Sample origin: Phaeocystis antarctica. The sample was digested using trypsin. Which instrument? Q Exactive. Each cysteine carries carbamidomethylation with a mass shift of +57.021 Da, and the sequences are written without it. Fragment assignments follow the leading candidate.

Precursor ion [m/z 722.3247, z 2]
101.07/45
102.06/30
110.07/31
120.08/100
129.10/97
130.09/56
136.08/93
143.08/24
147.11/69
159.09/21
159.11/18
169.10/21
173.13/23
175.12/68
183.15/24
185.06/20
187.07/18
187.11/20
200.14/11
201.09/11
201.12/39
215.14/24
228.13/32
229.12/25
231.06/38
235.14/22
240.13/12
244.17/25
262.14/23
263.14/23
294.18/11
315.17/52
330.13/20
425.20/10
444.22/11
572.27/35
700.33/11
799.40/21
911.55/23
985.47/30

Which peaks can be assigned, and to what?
[(101.07, "imm Q"), (102.06, "imm E"), (120.08, "imm F"), (129.10, "y1-18"), (130.09, "y1-17"), (136.08, "imm Y"), (147.11, "y1"), (159.09, "imm W"), (200.14, "internal VQ-28"), (201.12, "internal VE-28"), (228.13, "internal VQ"), (229.12, "internal VE"), (231.06, "b2"), (262.14, "y2"), (330.13, "b3"), (425.20, "y3"), (572.27, "y4"), (700.33, "y5"), (799.40, "y6"), (985.47, "y7")]

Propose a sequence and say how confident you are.
DDVEWVQFYDK
Posterior probability: 0.99
Close rivals: -

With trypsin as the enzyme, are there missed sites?
There are none.

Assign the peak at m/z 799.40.
m/z 799.40 is identified as y6, representing the last 6 residues (VQFYDK), charge 1+.

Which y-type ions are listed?
y1, y2, y3, y4, y5, y6 and y7.

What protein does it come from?
WW domain-containing protein (PANT1444_LOCUS6066, A0A7S0HCT2), residues 20 to 30.